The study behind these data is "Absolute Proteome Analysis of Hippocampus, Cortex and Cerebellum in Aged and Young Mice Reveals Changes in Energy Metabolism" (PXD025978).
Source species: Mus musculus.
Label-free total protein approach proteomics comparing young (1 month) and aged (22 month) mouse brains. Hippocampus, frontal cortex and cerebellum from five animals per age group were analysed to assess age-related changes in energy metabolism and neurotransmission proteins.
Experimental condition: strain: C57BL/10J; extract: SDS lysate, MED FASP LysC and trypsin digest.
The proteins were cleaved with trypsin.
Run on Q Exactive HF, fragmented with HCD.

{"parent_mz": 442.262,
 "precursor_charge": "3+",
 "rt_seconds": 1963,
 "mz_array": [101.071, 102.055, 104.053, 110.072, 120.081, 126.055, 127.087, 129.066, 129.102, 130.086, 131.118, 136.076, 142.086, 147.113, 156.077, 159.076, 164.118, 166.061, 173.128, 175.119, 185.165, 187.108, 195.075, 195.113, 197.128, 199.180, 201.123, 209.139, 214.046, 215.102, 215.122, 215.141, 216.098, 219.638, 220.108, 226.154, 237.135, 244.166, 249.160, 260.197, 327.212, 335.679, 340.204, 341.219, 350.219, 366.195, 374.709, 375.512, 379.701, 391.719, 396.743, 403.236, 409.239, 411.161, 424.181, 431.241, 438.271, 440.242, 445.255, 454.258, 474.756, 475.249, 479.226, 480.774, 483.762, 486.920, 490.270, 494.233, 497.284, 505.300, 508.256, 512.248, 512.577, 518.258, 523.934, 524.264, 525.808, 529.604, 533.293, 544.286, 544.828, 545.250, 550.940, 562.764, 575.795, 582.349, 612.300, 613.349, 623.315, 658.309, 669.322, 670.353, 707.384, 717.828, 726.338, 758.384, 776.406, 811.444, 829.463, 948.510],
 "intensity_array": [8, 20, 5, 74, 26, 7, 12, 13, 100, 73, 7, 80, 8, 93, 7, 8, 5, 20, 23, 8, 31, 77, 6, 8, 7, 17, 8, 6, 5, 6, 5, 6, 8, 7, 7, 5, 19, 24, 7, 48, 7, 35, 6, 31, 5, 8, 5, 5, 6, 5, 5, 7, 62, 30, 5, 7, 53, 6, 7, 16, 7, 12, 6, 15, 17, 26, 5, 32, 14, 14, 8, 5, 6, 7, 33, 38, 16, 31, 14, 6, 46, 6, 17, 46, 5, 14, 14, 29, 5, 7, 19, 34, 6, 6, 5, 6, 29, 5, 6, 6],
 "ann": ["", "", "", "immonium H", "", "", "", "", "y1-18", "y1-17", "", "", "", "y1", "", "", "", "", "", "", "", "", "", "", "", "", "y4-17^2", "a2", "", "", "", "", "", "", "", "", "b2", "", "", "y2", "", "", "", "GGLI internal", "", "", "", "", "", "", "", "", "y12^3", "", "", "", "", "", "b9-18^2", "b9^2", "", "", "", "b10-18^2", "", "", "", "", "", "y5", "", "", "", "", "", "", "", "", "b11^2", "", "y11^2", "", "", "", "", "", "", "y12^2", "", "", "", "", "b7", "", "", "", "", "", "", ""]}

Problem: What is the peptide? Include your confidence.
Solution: VHSRGGLISASIK [very strong]